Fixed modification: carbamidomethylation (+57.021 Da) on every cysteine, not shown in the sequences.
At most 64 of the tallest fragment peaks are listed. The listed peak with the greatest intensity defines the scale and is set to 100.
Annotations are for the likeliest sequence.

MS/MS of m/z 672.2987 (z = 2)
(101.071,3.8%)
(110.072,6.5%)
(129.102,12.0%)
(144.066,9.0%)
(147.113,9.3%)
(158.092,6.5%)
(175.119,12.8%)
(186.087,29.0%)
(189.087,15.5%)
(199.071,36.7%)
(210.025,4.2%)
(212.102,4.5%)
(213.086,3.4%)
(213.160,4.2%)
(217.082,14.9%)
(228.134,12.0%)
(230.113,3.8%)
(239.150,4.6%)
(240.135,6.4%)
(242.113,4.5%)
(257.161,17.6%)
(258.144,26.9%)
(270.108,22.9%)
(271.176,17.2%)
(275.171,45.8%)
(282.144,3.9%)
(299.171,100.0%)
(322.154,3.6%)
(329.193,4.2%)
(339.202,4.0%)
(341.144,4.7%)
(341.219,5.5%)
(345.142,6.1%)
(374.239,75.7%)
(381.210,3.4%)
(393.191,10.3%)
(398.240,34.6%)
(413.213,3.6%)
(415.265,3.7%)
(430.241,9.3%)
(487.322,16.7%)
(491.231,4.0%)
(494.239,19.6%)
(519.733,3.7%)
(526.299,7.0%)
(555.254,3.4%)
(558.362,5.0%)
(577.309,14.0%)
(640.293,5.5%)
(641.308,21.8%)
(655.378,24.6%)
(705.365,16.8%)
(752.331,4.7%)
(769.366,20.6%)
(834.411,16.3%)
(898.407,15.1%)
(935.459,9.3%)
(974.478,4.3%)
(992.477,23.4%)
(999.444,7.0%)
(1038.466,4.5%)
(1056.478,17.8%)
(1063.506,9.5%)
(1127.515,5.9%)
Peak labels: 101.071 is Imm-Q, 158.092 is y1-NH3, 175.119 is y1, 189.087 is a2, 199.071 is b2-H2O, 212.102 is internal TAG-H2O, 217.082 is b2, 230.113 is internal TAG, 270.108 is b3-H2O, 322.154 is y2, 329.193 is y3-CH4SO, 345.142 is b4, 393.191 is y3, 430.241 is y4-CH4SO, 491.231 is y8-H2O²⁺, 494.239 is y4, 519.733 is y9-H2O²⁺, 555.254 is y10-H2O²⁺, 577.309 is y5-CH4SO, 641.308 is y5, 705.365 is y6-CH4SO, 769.366 is y6, 834.411 is y7-CH4SO, 898.407 is y7, 935.459 is y8-CH4SO, 992.477 is y9-CH4SO, 1038.466 is y9-H2O, 1056.478 is y9, 1127.515 is y10
Sequence: DTAGTEQFTAM(ox)R (prob. 0.99)
Modified residues: oxidation on M11
Chemical formula: C54H86N16O22S
Matched intensity: 40%
Backbone bonds with an ion: 10 of 11
Precursor neutral mass: 1342.583 Da
Residues the ladder does not order: D1-T2

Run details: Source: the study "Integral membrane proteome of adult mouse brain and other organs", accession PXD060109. Species of origin: Mus musculus. Experimental condition: genotype: wild type; material: spleen; extract: integral membrane fraction (carbonate-extracted); time: adult. The enzyme used for digestion was trypsin.